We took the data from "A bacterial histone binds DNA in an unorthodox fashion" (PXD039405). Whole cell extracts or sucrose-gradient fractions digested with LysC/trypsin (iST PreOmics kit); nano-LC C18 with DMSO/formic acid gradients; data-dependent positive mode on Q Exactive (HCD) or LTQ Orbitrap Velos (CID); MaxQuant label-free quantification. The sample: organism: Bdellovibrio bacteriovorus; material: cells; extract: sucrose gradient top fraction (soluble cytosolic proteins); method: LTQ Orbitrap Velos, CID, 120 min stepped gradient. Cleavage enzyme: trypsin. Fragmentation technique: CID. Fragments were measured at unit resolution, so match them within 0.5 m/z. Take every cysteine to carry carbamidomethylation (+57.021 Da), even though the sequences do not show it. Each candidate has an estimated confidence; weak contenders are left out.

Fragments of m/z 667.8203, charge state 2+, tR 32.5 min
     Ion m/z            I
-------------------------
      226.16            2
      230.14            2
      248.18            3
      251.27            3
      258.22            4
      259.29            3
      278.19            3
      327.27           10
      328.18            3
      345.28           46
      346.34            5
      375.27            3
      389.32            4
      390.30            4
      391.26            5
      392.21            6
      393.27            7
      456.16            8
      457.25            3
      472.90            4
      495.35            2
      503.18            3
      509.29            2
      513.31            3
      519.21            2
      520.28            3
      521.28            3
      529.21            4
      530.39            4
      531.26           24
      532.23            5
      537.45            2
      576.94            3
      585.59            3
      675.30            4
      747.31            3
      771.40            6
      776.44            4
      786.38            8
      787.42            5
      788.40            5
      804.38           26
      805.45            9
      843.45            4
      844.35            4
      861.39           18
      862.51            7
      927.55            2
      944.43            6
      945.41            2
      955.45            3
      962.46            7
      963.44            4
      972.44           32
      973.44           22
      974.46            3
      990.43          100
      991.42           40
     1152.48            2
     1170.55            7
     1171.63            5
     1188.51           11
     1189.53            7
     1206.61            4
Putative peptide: ENFRQEGEPTK (0.99)
Chemical formula: C56H87N17O21; Matched intensity: 76%; Bonds covered: 8 of 10; From protein: Type I restriction enzyme endonuclease subunit (hsdR, Q6MH63); Observed mass: 1333.626 Da; Order not fixed by the main ion series: E1-F3
Interpreted peaks: b2-18 at 226.16, y2-18 at 230.14, y2 at 248.18, y3-18 at 327.27, y3 at 345.28, b3 at 391.26, y4-18 at 456.16, y5-18 at 513.31, a4 at 519.21, b4-18 at 529.21, y5 at 531.26, y5 13C at 532.23, b5 at 675.30, y7-17 at 771.40, b6-18 at 786.38, y7 at 788.40, b6 at 804.38, b6 13C at 805.45, b7-18 at 843.45, b7-17 at 844.35, b7 at 861.39, b7 13C at 862.51, y8-17 at 927.55, y8 at 944.43, y8 13C at 945.41, a8 at 962.46, b8-18 at 972.44, b8 at 990.43, b8 13C at 991.42, b10-18 at 1170.55, b10 at 1188.51, b10 13C at 1189.53